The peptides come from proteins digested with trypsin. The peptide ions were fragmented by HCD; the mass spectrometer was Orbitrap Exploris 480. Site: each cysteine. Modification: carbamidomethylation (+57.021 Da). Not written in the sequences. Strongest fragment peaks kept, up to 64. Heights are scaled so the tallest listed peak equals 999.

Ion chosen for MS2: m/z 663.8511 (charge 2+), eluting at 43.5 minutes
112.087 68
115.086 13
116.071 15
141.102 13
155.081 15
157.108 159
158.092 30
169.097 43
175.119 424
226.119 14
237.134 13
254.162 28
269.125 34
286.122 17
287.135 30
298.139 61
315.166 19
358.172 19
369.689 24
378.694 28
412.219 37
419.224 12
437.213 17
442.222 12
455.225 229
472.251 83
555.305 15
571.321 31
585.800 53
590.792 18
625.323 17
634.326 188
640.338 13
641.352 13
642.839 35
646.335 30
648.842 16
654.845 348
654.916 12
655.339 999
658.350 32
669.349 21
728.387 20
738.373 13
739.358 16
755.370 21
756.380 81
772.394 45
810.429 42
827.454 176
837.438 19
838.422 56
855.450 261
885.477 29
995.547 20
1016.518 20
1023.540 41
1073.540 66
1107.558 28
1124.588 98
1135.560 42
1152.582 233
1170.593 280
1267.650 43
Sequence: RPGMINSVPAER
Confidence: firm
Chemical formula: C55H95N19O17S | Matched intensity: 89% | Order taken from the database: P9-A10
Ion assignments: imm R-NH3 (112.087), internal PA-CO (141.102), internal PG (155.081), y1-H2O (157.108), y1-NH3 (158.092), internal PA (169.097), y1 (175.119), b2-NH3 (237.134), b2 (254.162), internal PGM (286.122), y2-NH3 (287.135), internal PAE (298.139), internal INS (315.166), y3-NH3 (358.172), b7-H2O^2 (369.689), b7^2 (378.694), b8-H2O^2 (419.224), b4 (442.222), y4-NH3 (455.225), y4 (472.251), b5 (555.305), y5 (571.321), y11^2 (585.800), y6-H2O (640.338), a6 (641.352), prec-H2O^2 (654.845), prec-NH3^2 (655.339), y6 (658.350), b6 (669.349), a7 (728.387), b7-H2O (738.373), b7-NH3 (739.358), y7-NH3 (755.370), b7 (756.380), y7 (772.394), a8 (827.454), b8-H2O (837.438), b8-NH3 (838.422), b8 (855.450), y8 (885.477), a10 (995.547), y9 (1016.518), b10 (1023.540), y10 (1073.540), a11 (1124.588), b11-NH3 (1135.560), b11 (1152.582), y11 (1170.593)